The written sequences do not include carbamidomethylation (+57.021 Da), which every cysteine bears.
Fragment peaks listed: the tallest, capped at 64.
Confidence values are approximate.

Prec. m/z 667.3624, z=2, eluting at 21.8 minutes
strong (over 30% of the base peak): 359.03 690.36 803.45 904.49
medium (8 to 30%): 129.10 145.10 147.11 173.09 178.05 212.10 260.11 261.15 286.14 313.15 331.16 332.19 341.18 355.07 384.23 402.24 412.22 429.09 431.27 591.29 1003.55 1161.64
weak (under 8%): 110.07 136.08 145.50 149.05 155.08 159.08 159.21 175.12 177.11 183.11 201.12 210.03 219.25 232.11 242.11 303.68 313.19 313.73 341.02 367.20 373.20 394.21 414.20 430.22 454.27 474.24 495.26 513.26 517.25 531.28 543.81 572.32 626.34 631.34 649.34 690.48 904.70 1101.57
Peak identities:
147.11,y1 +K
261.15,y2 +N
332.19,y3 +A
431.27,y4 +V
591.29,y5 +C
690.36,y6 +V
803.45,y7 +I
904.49,y8 +T
1003.55,y9 +V
1161.64,y11 +GT
173.09,b2 +AT
331.16,b4 +GT
531.28,b6 +VT
129.10,y1-H2O
543.81,y10-H2O 2+
572.32,y11-H2O 2+
155.08,b2-H2O
212.10,b3-H2O
313.15,b4-H2O
412.22,b5-H2O
513.26,b6-H2O
145.10,a2
159.08,TG internal
183.11,TV-H2O internal
201.12,TV internal
232.11,VC-CO internal
260.11,VC internal
Proposed peptide: ATGTVTIVCVANK (prob. 99%)
Modifications: only the fixed ones | Formula: C56H100N16O19S | Calculated mass: 1332.7071 Da | Precursor error: +2.3 ppm | Explained intensity: 64% | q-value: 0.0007 | Observed mass: 1332.710 Da | Peptide ends: one end was not made by the enzyme | Stretches of unproven order: A1-T2, G3-T4

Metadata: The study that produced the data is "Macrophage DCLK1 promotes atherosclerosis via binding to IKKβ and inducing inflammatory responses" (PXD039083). The origin of the sample is Homo sapiens. Sample conditions: strain: HEK293T; material: cell lysate immunoprecipitate; genotype: Flag-DCLK1 overexpression; extract: co-immunoprecipitation. The proteins underwent trypsin digestion. Note that the data were acquired on Q Exactive Plus with HCD fragmentation.